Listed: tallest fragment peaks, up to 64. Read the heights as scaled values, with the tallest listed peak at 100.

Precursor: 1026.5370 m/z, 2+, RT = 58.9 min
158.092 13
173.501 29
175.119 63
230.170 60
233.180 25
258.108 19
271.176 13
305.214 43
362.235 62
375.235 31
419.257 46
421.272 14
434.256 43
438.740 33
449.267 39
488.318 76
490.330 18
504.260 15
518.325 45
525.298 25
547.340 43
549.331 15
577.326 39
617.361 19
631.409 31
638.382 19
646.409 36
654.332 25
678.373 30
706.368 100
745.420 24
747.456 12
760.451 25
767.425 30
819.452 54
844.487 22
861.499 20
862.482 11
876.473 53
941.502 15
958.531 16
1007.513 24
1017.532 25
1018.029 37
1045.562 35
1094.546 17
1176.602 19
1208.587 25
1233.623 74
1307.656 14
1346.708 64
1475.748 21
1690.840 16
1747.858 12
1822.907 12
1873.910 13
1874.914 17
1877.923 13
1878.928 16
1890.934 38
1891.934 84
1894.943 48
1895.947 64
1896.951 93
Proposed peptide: [TMTpro]-GSQELGMSNVQELSLR
Probability correct: 99%
Alternatives: none in contention
Elemental formula: C79[13C]7H147N23[15N]2O30S
Explained intensity: 54%
Bond coverage: 14 of 15
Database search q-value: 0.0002
Organism: Rattus norvegicus
Stretches of unproven order: S14-L15
Ion assignments: 158.092 y1-NH3; 175.119 y1; 258.108 internal-QE; 271.176 y2-NH3; 305.214 tag ion; 362.235 b1; 375.235 y3; 421.272 a2; 449.267 b2; 488.318 y4; 549.331 a3; 577.326 b3; 617.361 y5; 678.373 a4; 706.368 b4; 745.420 y6; 819.452 b5; 844.487 y7; 876.473 b6; 941.502 y8-NH3; 958.531 y8; 1007.513 b7; 1017.532 p-H2O++; 1018.029 p-NH3++; 1045.562 y9; 1094.546 b8; 1176.602 y10; 1208.587 b9; 1233.623 y11; 1307.656 b10; 1346.708 y12; 1475.748 y13; 1690.840 y15; 1747.858 b14-NH3

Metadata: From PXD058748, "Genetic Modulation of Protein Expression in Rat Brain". Sample: Rattus norvegicus. Recorded for this sample: material: whole brain. Protein cleavage by trypsin. Acquisition details: instrument Orbitrap Fusion, fragmentation HCD.